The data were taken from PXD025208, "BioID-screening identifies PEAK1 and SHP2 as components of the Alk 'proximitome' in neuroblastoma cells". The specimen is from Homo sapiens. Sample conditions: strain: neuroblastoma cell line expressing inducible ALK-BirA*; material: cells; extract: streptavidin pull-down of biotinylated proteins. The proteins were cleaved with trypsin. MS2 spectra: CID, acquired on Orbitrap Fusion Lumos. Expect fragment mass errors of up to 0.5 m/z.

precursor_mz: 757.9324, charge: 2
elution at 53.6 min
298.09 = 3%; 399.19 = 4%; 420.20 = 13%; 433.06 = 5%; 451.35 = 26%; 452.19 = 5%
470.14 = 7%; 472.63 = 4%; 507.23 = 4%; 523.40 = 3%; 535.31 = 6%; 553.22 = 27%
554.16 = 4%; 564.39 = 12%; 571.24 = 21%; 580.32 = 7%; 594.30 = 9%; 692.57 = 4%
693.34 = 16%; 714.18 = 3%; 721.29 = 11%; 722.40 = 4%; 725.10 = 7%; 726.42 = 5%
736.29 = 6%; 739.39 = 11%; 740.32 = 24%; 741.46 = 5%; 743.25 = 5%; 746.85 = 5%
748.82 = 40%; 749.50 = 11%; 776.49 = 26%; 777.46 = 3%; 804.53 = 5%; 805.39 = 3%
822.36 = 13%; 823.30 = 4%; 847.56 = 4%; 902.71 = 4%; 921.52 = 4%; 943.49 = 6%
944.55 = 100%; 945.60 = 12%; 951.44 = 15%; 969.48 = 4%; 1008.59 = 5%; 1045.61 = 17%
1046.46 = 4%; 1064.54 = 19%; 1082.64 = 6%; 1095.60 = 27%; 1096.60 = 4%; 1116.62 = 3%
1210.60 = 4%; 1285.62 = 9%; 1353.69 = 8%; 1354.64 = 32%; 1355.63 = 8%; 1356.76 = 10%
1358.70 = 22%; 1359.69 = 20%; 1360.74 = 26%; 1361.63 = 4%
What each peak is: 451.35 is y1; 564.39 is y2; 921.52 is y5; 1008.59 is y6; 1095.60 is y7; 420.20 is b1; 507.23 is b2; 594.30 is b3; 822.36 is b5; 951.44 is b6; 1064.54 is b7; 693.34 is b4 or y3; 748.82 is p-H2O++; 452.19 is y1 iso1; 823.30 is b5 iso1; 1096.60 is y7 iso1
Suggested sequence: [TMTpro]-DSSVEELK[TMTpro]
Estimated confidence: 99%
Calculated monoisotopic mass: 1513.8485 Da; Explained intensity: 29%; Cleavages seen: 6 of 7; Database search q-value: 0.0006; Source protein: RNA polymerase II-associated protein 3 (RPAP3, Q9H6T3); Position in protein: 653-660; Precursor neutral mass: 1513.850 Da; Order not fixed by the main ion series: V4-E5